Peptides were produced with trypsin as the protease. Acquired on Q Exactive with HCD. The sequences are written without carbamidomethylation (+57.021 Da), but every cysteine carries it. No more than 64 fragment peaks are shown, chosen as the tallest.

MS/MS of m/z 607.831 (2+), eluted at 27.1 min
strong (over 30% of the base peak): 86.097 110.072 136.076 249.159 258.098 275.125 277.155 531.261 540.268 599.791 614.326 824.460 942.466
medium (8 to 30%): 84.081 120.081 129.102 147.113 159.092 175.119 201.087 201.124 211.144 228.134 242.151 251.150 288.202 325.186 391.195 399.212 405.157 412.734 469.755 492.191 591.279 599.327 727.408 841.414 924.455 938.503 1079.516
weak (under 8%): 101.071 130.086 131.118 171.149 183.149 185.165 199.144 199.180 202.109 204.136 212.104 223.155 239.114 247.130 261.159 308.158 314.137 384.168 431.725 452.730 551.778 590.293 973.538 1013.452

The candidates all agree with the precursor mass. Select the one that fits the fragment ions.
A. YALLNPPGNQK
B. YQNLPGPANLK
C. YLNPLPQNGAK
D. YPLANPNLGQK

Answer: C
Matched b and y ions stand at 1 for A, 2 for B, 9 for C and 1 for D.

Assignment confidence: high
Assigned peaks: 147.113 (y1), 614.326 (y6), 727.408 (y7), 824.460 (y8), 412.734 (y8++), 938.503 (y9), 469.755 (y9++), 277.155 (b2), 391.195 (b3), 129.102 (y1-H2O), 130.086 (y1-NH3), 201.124 (y2-NH3), 249.159 (a2), 183.149 (int(PL-CO)), 211.144 (int(PL)), 212.104 (int(NP)), 228.134 (int(LN)), 325.186 (int(LNP)), 84.081 (imm(K-NH3)), 86.097 (imm(L/I)), 101.071 (imm(Q)), 136.076 (imm(Y))